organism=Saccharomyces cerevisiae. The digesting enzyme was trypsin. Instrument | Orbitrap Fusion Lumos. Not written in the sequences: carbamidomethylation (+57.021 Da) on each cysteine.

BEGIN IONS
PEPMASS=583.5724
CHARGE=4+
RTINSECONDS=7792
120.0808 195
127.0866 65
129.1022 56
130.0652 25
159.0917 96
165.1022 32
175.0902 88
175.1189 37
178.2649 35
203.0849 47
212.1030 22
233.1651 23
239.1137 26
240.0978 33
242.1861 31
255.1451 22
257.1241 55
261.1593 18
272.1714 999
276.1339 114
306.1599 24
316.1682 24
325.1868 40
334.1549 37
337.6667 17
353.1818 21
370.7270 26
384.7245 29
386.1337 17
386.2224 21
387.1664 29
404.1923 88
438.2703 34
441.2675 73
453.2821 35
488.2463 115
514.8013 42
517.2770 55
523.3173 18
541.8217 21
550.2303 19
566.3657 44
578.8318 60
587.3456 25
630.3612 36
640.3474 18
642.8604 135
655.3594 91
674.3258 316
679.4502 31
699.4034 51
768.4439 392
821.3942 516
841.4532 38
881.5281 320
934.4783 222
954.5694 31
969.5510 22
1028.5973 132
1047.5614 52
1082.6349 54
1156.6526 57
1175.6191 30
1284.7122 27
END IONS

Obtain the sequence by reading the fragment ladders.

The uncharged mass of the precursor at m/z 583.5724 (4+) is 2330.260 Da.

y series, C-terminal residue first, counted from water plus a proton (19.018):
y1 175.1189: +156.1011 = R
y2 272.1714: +97.0525 = P
y4 488.2463: +216.0749 = tentatively D + T, or E + S, order unknown
y5 674.3258: +186.0795 = W
y6 821.3942: +147.0684 = F
y7 934.4783: +113.0841 = L/I
y8 1047.5614: +113.0831 = L/I
y9 1175.6191: +128.0577 = Q
From the final y ion to the full peptide (MH+): 1155.65 = residues left unassigned

Series: b; read from: N-terminus; start: a proton (1.007):
b2 203.0849: +202.0776 = tentatively A + M, or D + S, or T + T, order unknown
b3 316.1682: +113.0833 = L/I
b(n) 655.3594: +339.1912 = residues left unassigned
b(n) 768.4439: +113.0845 = L/I
b(n) 881.5281: +113.0842 = L/I
b(n) 1028.5973: +147.0692 = F
b(n) 1156.6526: +128.0553 = Q
b(n) 1284.7122: +128.0596 = Q

So far the sequence reads [gap 202.0776]L[gap 339.1912]LLFQQLLFW[gap 216.0749]PR, with masses in place of the unread parts. Leu and Ile weigh the same, so both are written L.

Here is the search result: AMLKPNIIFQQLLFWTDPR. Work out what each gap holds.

The gap of 202.0776 is AM, calculated 202.078.
The gap of 339.1912 is KPN, calculated 339.191.
The gap of 216.0749 is TD, calculated 216.075.
The peptide's calculated mass is 2330.261 Da.

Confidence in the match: 99%
Identified fragments:
mz,ion
120.0808,imm. F
159.0917,imm. W
175.0902,a2
175.1189,y1
203.0849,b2
212.1030,internal PN
233.1651,internal IF-CO
242.1861,internal LK
255.1451,y2-NH3
257.1241,internal QQ
261.1593,internal IF
272.1714,y2
276.1339,internal FQ
306.1599,internal FW-CO
316.1682,b3
325.1868,internal PNI
334.1549,internal FW
337.6667,y5²⁺
384.7245,b7²⁺
404.1923,internal FQQ
438.2703,internal PNII
441.2675,b8²⁺
453.2821,internal LKPN
488.2463,y4
514.8013,b9²⁺
517.2770,internal IFQQ
550.2303,internal FWTD
578.8318,b10²⁺
642.8604,b11²⁺
655.3594,b6
674.3258,y5
699.4034,b12²⁺
768.4439,b7
821.3942,y6
881.5281,b8
934.4783,y7
1028.5973,b9
1047.5614,y8
1156.6526,b10
1175.6191,y9
1284.7122,b11